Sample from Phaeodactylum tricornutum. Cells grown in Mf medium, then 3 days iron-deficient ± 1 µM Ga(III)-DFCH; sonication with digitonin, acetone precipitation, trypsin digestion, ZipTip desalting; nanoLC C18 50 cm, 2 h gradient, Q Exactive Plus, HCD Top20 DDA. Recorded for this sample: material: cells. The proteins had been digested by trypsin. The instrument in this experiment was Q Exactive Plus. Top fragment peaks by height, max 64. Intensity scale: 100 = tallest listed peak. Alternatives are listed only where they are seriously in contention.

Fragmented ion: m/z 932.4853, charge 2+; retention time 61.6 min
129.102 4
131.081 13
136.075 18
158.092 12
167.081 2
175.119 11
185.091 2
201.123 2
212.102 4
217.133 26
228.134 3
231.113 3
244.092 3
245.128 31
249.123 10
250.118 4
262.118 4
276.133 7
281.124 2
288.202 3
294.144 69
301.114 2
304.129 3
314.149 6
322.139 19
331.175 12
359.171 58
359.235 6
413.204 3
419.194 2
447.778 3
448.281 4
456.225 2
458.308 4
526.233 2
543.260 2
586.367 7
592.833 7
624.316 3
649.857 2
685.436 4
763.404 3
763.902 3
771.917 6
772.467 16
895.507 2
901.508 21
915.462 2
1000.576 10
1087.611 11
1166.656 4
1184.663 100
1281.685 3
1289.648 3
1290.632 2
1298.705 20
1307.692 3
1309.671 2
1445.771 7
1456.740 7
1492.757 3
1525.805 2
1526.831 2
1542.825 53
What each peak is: 131.081 a1, 136.075 Y immonium, 158.092 y1-17, 167.081 int(PS-18), 175.119 y1, 185.091 int(PS), 212.102 int(NP), 217.133 int(PF-28), 228.134 int(VQ), 245.128 int(PF), 262.118 int(FN), 288.202 y2, 294.144 a2, 304.129 b2-18, 322.139 b2, 359.171 int(PFN), 413.204 int(PSVE), 419.194 b3, 456.225 int(PFNP), 458.308 y4, 543.260 int(PFNPS), 586.367 y5, 592.833 y11^2, 649.857 y12^2, 685.436 y6, 763.404 y14-17^2, 763.902 y14-17^2 iso1, 771.917 y14^2, 772.467 y7, 901.508 y8, 1000.576 y9, 1087.611 y10, 1166.656 y11-18, 1184.663 y11, 1281.685 y12-17, 1298.705 y12, 1445.771 y13, 1525.805 y14-17, 1542.825 y14
Suggested sequence: (+57.02)-TYPFNPSVESVQVALR [60%] or something else [40%]